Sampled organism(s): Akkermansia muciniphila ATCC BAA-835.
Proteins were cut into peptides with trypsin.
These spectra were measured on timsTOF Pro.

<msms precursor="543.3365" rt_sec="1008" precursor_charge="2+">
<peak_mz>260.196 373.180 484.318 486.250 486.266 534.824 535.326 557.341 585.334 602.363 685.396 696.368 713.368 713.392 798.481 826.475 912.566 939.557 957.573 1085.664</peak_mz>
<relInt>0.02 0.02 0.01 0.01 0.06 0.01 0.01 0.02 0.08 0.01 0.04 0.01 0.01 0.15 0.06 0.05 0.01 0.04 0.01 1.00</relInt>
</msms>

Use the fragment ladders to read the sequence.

Charge 2+ and m/z 543.3365 put the neutral mass of the precursor at 1084.658 Da.

In the b series, reading runs from the N-terminus and begins at a proton (1.007):
b 373.180: +372.173 = perhaps W + W
b 486.266: +113.086 = L/I
b 585.334: +99.068 = V
b 713.392: +128.058 = Q
b 826.475: +113.083 = L/I
b 939.557: +113.082 = L/I
Remaining mass between the last b ion and MH+ - H2O: 128.10 = K

The steps fix [372.173]LVQLLK, where a mass stands for residues that they leave open. Any L could be I.

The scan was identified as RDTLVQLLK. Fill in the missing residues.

The gap of 372.173 is RDT, calculated 372.176.
Calculated mass 1084.660 Da; observed 1084.658 Da.

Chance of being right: 99%
Fragment matches:
ion	m/z
p	1085.664
b(6)	713.392
b(5)	585.334
a(7)	798.481
b(4)	486.266
b(7)	826.475
b(8)	939.557
a(6)	685.396
a(5)	557.341
y(2)	260.196
b(3)	373.180
b(6)-NH3	696.368
p-NH3^2+ isotope	535.326
p-NH3^2+	534.824